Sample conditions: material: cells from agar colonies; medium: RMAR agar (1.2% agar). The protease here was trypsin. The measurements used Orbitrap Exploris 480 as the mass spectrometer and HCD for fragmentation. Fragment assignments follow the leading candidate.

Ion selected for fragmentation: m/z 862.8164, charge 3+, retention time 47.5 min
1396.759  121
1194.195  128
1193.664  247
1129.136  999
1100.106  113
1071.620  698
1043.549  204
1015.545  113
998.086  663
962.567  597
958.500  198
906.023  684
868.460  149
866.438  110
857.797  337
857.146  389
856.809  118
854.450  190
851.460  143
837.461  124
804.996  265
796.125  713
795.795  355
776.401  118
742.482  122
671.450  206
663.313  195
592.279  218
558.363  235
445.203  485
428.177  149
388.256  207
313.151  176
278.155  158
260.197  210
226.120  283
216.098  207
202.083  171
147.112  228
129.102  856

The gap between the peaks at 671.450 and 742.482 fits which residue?
The residue matching the gap of 71.032 is alanine (A), residue mass 71.037.

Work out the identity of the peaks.
y1 147.112; y2 260.197; y3 388.256; y5 558.363; y6 671.450; y7 742.482; y14++ 804.996; y16++ 906.023; y17++ 962.567; y18++ 998.086; y19++ 1071.620; y20++ 1129.136; y21+++ 795.795; b2 202.083; b4 445.203; b5 592.279; b6 663.313; b7 776.401; b15++ 866.438; b17++ 958.500; b19++ 1043.549; b20++ 1100.106; y1-H2O 129.102; b3-NH3 313.151; b4-NH3 428.177; prec-H2O+++ 856.809; prec-NH3+++ 857.146; y21+++ iso1 796.125

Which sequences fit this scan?
SNKDFALSDQIRDQLLAIGIQLK
Estimated probability: 99%